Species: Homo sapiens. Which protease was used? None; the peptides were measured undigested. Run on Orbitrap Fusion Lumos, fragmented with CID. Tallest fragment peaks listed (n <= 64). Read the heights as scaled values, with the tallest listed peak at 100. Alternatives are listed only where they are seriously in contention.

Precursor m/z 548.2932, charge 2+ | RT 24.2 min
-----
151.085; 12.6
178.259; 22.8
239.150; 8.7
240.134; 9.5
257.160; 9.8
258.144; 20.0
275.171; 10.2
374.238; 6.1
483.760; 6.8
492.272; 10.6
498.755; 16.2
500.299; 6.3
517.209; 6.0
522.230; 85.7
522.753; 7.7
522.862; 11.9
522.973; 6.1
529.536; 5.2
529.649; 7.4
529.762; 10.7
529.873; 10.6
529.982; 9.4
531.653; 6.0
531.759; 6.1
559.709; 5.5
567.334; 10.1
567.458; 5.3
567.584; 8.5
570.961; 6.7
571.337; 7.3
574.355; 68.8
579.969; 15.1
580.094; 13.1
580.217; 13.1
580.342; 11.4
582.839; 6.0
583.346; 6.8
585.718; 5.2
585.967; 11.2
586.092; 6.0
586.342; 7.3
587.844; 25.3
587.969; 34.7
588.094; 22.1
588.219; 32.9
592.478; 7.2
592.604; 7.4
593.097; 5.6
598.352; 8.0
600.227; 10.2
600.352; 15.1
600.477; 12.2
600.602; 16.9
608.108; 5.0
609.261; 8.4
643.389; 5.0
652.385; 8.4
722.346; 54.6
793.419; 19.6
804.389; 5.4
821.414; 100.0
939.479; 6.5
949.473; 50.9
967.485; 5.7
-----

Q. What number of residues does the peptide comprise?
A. It contains 9 residues.

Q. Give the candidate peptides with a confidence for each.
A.
#1 RYSDSLVQK, confident, 99%

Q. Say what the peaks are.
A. 257.160 [y2-H2O]; 258.144 [y2-NH3]; 275.171 [y2]; 374.238 [y3]; 522.230 [b4]; 574.355 [y5]; 609.261 [b5]; 722.346 [b6]; 793.419 [a7]; 804.389 [b7-NH3]; 821.414 [b7]; 939.479 [y8]; 949.473 [b8]